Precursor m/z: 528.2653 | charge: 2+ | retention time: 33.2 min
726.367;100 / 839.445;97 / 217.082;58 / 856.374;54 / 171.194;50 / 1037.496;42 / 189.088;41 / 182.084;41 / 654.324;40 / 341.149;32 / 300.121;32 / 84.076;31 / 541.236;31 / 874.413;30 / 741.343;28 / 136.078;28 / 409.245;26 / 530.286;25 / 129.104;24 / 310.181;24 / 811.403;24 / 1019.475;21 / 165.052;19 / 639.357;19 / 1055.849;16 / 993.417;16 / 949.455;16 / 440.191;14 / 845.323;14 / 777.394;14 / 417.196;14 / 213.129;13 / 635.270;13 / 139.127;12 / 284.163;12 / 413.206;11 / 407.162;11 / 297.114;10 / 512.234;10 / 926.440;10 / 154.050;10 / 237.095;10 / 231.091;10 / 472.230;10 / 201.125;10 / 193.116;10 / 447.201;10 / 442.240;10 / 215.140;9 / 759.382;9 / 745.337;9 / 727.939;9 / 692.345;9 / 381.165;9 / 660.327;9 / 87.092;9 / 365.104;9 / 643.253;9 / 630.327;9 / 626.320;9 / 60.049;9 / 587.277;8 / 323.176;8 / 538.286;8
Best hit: SEISTEVKY
Confidence in the match: near certain
Also possible: none
Theoretical neutral mass: 1054.5183 Da
Precursor mass error: -2.1 ppm
Share of listed intensity explained: 33%
Bond coverage: 7 of 8
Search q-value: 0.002
From protein: Protein FAM114A2 (FAM114A2, Q9NRY5)
Protein positions: 124-132
Organism: Homo sapiens
Assignments: 136.08 is immonium Y, 182.08 is y1, 189.09 is a2, 217.08 is b2, 310.18 is y2, 409.25 is y3, 417.20 is b4, 538.29 is y4, 726.37 is y6, 839.45 is y7

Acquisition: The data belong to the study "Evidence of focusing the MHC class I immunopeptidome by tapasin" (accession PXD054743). Sample source (organism): Homo sapiens. Experimental condition: strain: LCL 721.220; material: B-lymphoblast cell line; genotype: HLA-B*44:02 with tapasin; extract: MHC class I immunoaffinity purified peptides, acid eluted; fraction: 1. The peptides were not produced by a protease digestion step. Acquired on TripleTOF 5600.